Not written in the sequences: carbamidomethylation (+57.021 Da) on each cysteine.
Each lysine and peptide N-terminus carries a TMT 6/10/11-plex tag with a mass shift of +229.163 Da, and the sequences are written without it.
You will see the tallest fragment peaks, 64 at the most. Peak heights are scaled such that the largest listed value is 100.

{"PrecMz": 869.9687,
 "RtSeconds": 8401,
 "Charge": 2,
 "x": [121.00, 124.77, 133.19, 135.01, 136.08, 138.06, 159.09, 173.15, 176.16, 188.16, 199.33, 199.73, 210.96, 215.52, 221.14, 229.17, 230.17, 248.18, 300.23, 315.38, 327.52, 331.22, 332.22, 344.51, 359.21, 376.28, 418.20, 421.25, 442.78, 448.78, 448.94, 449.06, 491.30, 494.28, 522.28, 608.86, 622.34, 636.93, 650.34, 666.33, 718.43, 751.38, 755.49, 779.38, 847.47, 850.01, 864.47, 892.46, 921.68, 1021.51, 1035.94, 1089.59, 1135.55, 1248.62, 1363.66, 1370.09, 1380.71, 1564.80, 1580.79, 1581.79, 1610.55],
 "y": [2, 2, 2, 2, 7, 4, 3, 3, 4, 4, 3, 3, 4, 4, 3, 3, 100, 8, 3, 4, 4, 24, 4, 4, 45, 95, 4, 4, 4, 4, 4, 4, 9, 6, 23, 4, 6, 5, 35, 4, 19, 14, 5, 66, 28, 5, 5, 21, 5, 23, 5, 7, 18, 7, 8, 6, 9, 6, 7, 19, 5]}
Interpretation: EYQEIENLDK (99%)
Monoisotopic mass: 1737.9191 Da | Cleavages seen: 9 of 9 | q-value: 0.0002 | From protein: ASNSD1 upstream open reading frame protein (ASDURF, L0R819) | Protein positions: 82-91
Explained peaks: {"230.17": "tag ion", "376.28": "y1", "779.38": "b4", "359.21": "b1", "650.34": "b3", "847.47": "y5", "331.22": "a1", "522.28": "b2", "1021.51": "b6", "892.46": "b5", "718.43": "y4", "1135.55": "b7", "751.38": "a4", "1380.71": "y9", "491.30": "y2", "1363.66": "b9", "1248.62": "b8", "136.08": "immonium Y", "1089.59": "y7", "494.28": "a2", "622.34": "a3", "864.47": "a5"}

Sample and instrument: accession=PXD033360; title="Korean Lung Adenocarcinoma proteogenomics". Species of origin: Homo sapiens. The sample: material: lung tissue; clinical group: never-smoker lung adenocarcinoma without EGFR or ALK alteration; extract: tryptic peptides, high-pH reversed-phase fraction, global proteome; fraction: 13. Cleavage enzyme: trypsin. The instrument was Q Exactive, and the fragmentation method was HCD.